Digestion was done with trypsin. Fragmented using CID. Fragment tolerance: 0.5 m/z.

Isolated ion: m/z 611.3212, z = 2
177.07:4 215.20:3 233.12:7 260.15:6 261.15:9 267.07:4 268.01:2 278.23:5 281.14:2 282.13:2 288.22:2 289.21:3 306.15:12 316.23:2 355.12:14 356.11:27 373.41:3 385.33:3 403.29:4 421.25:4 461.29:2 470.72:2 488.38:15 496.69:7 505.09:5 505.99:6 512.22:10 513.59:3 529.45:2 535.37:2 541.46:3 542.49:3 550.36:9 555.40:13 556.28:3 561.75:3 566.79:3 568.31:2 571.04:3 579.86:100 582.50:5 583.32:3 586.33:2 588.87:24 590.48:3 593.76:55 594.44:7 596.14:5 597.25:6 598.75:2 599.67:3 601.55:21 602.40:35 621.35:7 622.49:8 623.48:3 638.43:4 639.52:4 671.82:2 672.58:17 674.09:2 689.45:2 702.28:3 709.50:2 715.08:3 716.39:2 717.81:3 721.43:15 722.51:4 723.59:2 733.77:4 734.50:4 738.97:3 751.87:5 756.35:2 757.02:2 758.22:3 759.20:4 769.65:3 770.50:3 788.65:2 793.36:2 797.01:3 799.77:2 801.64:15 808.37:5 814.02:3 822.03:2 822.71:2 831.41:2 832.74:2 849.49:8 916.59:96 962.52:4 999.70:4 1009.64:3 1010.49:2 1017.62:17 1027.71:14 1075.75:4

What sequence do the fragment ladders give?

Charge 2+ and m/z 611.3212 put the neutral mass of the precursor at 1220.628 Da.

Starting from water plus a proton (19.018), the y series reads from the C-terminus:
y(n) 373.41: +354.39 = a gap of unknown composition
y(n) 488.38: +114.97 = D
y(n) 601.55: +113.17 = L/I
y(n) 672.58: +71.03 = A
y(n) 801.64: +129.06 = E
y(n) 916.59: +114.95 = D
y(n) 1017.62: +101.03 = T
Final y -> MH+: 204.02 = F with the terminal +57.02

b ladder from the N-terminus, baseline proton = 1.007:
b(n) 306.15: +305.14 = a gap of unknown composition
b(n) 421.25: +115.10 = D
b(n) 550.36: +129.11 = E
b(n) 621.35: +70.99 = A
b(n) 734.50: +113.15 = L/I
b(n) 849.49: +114.99 = D
b(n) 962.52: +113.03 = L/I
Subtracting water and the last b ion from MH+: 241.10 = a gap, perhaps K/Q + L/I

From these steps alone: (cam)-FTDEALDL[241.10]. L = Leu or Ile.

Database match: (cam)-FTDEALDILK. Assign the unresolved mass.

241.10: LK, 241.179 by calculation
The peptide's calculated mass is 1220.629 Da.

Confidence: 85%
Identified fragments:
373.41,y3
488.38,y4
601.55,y5
672.58,y6
801.64,y7
916.59,y8
1017.62,y9
306.15,b2
421.25,b3
550.36,b4
621.35,b5
734.50,b6
849.49,b7
962.52,b8
999.70,y9-H2O
288.22,b2-H2O
403.29,b3-H2O
716.39,b6-H2O
831.41,b7-H2O
278.23,a2
602.40,p-H2O 2+